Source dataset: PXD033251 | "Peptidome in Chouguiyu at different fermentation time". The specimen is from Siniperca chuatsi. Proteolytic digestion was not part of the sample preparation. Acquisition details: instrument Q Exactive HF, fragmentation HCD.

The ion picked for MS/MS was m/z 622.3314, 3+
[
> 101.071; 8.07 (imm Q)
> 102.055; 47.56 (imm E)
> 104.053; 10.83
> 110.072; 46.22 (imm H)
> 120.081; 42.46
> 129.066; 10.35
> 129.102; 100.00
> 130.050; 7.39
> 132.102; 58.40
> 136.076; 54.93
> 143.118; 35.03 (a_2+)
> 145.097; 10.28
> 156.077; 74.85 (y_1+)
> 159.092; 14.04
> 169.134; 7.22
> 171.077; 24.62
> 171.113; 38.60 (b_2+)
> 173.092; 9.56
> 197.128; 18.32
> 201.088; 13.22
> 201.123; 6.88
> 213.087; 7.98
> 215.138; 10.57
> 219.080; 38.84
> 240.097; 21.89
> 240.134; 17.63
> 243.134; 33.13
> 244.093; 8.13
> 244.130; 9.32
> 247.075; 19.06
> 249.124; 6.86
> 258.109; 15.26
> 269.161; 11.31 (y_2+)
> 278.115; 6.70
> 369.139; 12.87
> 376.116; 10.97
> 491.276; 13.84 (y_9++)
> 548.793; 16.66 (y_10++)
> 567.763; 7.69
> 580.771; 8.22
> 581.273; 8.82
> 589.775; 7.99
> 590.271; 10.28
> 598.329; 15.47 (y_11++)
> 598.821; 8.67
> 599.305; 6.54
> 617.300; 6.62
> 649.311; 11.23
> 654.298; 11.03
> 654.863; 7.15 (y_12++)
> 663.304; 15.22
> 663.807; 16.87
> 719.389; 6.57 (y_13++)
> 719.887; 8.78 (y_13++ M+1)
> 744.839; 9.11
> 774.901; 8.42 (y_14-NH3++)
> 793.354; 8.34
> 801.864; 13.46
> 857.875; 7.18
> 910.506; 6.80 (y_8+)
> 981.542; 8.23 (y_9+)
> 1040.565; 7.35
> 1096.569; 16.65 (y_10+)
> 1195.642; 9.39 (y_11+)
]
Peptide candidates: {"VAEQELVDASERVGLLH": "confident"}
Modified residues: none
Elemental formula: C80H133N23O28
Mass error: +1.8 ppm
Explained intensity: 33%
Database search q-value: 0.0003
Residues the ladder does not order: V1-A2, E3-Q4, S10-L15